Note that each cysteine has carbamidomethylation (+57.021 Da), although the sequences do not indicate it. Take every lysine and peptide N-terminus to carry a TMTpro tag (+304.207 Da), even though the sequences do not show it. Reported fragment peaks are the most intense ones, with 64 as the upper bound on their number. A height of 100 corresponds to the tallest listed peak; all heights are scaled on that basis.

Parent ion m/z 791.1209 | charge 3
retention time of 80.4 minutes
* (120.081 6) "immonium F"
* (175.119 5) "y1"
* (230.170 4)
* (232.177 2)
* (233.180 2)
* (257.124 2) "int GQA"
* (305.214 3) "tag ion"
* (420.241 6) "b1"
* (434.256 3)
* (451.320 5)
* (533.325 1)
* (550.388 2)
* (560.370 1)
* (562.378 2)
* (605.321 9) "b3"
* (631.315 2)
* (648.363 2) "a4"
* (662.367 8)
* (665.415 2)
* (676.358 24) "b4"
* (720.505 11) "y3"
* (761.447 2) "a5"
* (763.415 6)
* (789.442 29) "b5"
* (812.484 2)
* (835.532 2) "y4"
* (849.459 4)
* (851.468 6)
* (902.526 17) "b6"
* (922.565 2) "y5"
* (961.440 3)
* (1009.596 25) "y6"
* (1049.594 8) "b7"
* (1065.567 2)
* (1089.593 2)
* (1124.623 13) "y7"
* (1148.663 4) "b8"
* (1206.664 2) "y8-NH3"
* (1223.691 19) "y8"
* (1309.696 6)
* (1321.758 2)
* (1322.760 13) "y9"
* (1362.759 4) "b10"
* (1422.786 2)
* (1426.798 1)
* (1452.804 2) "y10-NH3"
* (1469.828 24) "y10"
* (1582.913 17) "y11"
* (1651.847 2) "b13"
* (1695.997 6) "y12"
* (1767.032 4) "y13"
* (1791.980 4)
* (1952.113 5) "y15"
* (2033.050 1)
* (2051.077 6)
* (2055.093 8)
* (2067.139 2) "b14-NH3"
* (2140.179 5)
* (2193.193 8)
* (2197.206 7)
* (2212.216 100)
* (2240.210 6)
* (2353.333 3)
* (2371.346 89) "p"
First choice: DGQAIIFVVDSSDKLR
Reliability: 0.99
Molecular formula: C93[13C]14H177N23[15N]4O32
Precursor mass error: +0.2 ppm
Explained intensity: 62%
Bond coverage: 13 of 15
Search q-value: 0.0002
Species: Rattus norvegicus
Residues the ladder does not order: G2-Q3, K14-L15

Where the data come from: Sample from Rattus norvegicus. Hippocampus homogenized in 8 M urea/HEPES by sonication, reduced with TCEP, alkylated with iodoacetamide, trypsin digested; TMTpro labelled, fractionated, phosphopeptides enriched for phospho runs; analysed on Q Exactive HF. Experimental condition: material: hippocampus; time: aged (70 weeks old at start); tmt mix: ethanol gavage and water gavage rats; fraction: 17. Protein cleavage by trypsin. For these measurements the instrument was Q Exactive HF.